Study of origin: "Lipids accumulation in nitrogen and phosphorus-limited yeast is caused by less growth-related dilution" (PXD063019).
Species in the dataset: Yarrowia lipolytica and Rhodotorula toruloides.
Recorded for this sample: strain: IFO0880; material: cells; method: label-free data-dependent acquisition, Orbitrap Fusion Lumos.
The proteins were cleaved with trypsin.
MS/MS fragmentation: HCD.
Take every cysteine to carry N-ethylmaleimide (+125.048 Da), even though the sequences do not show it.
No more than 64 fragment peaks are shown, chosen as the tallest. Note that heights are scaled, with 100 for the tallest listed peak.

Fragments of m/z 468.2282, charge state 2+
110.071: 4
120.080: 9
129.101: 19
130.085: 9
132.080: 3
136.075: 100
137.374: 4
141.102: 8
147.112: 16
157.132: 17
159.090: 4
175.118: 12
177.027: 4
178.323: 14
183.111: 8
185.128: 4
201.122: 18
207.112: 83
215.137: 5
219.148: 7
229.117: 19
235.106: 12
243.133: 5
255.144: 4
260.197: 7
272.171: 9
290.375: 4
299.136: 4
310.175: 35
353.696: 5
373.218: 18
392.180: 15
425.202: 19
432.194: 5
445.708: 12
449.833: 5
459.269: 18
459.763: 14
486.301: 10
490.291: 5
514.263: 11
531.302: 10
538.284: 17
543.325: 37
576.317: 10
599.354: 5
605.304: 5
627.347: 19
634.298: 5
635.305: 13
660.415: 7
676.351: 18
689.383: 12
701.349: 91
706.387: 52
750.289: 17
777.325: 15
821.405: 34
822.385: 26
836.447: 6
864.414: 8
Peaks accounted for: 129.101 -> y1-18; 130.085 -> y1-17; 136.075 -> imm Y; 147.112 -> y1; 207.112 -> a2; 235.106 -> b2; 310.175 -> y2; 392.180 -> internal YID; 425.202 -> y3; 538.284 -> y4; 701.349 -> y5; 864.414 -> y6
Suggested sequence: AYYIDYK, 99%
Modified residues: none
Intensity explained: 43%
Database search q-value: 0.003
Precursor neutral mass: 934.442 Da
Residues the ladder does not order: none